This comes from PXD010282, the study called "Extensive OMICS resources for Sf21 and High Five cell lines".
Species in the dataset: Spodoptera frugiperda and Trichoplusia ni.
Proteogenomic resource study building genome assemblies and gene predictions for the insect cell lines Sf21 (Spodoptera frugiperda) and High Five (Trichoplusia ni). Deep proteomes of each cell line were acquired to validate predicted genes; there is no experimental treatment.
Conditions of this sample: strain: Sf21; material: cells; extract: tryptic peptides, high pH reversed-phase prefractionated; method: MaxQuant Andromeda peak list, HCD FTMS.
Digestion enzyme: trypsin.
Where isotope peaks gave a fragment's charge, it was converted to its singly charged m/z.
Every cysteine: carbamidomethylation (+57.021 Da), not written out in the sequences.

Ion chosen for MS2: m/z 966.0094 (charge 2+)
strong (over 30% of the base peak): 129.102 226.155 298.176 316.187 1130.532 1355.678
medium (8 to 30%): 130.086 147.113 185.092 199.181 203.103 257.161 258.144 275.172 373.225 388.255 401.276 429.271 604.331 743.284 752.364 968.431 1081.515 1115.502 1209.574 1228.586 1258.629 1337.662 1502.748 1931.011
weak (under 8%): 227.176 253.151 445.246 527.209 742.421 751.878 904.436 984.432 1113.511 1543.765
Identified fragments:
m/z 129.102: y1-H2O
m/z 130.086: y1-NH3
m/z 147.113: y1
m/z 185.092: b2-H2O
m/z 199.181: internal-LI-CO
m/z 203.103: b2
m/z 226.155: internal-PK
m/z 227.176: internal-LI
m/z 257.161: y2-H2O
m/z 258.144: y2-NH3
m/z 275.172: y2
m/z 298.176: b3-H2O
m/z 316.187: b3
m/z 373.225: internal-FPK
m/z 388.255: y3
m/z 401.276: a4
m/z 429.271: b4
m/z 527.209: internal-PENAD
m/z 604.331: y5
m/z 751.878: y13^2+
m/z 904.436: y8
m/z 1113.511: y10-NH3
m/z 1130.532: y10
m/z 1258.629: y11
m/z 1337.662: y12-H2O
m/z 1355.678: y12
m/z 1502.748: y13
m/z 1543.765: b14
m/z 1931.011: precursor
Top candidate: TTLIFPKPENADTDLQK
Match probability: 99%
Mods: none
Formula: C86H139N21O29
Monoisotopic mass: 1930.0048 Da
Precursor mass error: -0.3 ppm
Backbone bonds with an ion: 11 of 16
Source protein: Vesicle-associated membrane protein/synaptobrevin-binding protein isoform X1 (LOC118265046, A0A9R0CYF0)
Measured neutral mass: 1930.004 Da
Residues whose order the peaks leave open: P8-E9, N10-D12, T13-D14